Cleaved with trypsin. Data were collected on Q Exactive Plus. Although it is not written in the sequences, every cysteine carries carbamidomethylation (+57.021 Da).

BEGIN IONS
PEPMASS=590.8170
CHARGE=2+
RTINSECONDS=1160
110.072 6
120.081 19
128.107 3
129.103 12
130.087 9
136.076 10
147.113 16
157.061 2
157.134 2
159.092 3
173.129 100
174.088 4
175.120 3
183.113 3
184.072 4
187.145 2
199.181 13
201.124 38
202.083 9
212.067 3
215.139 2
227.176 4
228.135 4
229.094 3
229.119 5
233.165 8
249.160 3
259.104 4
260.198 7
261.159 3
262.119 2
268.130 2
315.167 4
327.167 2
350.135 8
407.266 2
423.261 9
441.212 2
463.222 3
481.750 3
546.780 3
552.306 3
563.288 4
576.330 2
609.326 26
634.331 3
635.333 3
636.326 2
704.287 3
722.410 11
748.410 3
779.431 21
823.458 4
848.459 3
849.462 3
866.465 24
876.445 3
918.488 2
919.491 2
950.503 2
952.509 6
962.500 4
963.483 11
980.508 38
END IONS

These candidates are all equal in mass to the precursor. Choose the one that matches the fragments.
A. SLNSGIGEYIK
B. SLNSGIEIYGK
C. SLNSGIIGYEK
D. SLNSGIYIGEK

A. Matching the b and y ions to the spectrum gives 11 for A, 8 for B, 8 for C and 9 for D.

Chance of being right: 0.99
Matched peaks:
- 129.103: y1-18
- 130.087: y1-17
- 136.076: Y immonium
- 147.113: y1
- 173.129: a2
- 174.088: int. NS-28
- 183.113: b2-18
- 184.072: int. NS-18
- 201.124: b2
- 202.083: int. NS
- 228.135: int. LN
- 259.104: int. NSG
- 260.198: y2
- 315.167: b3
- 350.135: int. GEY
- 423.261: y3
- 441.212: b5-18
- 463.222: int. IGEY
- 481.750: y9-18^2
- 552.306: y4
- 609.326: y5
- 722.410: y6
- 779.431: y7
- 848.459: y8-18
- 866.465: y8
- 962.500: y9-18
- 963.483: y9-17
- 980.508: y9